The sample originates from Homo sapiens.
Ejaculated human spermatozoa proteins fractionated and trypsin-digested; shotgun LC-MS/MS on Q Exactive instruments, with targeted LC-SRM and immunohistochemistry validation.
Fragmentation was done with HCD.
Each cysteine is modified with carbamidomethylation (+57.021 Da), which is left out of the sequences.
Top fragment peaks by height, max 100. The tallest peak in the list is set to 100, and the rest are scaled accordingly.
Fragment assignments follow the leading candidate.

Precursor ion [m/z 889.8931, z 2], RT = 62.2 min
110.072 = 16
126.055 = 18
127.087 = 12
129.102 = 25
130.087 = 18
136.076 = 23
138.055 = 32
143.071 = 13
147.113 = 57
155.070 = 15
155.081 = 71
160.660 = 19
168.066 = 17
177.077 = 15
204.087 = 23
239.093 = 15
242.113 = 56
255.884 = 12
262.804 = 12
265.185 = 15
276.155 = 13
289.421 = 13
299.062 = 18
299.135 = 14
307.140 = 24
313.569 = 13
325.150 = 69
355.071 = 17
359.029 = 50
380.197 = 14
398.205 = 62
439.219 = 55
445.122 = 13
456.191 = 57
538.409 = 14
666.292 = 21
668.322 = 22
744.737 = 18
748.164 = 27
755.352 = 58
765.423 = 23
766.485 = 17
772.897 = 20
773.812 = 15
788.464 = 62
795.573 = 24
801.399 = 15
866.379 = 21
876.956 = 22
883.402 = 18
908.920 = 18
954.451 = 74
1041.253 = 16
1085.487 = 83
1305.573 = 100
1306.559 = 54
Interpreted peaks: y1+ +K 147.113, y2+ +E 276.155, y3+ +Y 439.219, y5+ +TQ 668.322, y6+ +S 755.352, y7+ +Q 883.402, y8+ +A 954.451, y9+ +M 1085.487, y11+ +GY 1305.573, b2+ +PG 155.081, b3+ +S 242.113, y1-H2O+ 129.102, y1-NH3+ 130.087, y7-NH3+ 866.379, b4-H2O+ 325.150, b5-H2O+ 456.191, a2+ 127.087, immonium Y 136.076
Candidates:
  PGSTMGYMAQSTQYEK (very strong, 99%)
Chemical formula: C75H115N19O27S2; Monoisotopic mass: 1777.7651 Da; Mass error: +3.7 ppm; Taxon: Homo sapiens; Measured neutral mass: 1777.772 Da; Residues whose order the peaks leave open: P1-G2, T4-M5, G6-Y7, T12-Q13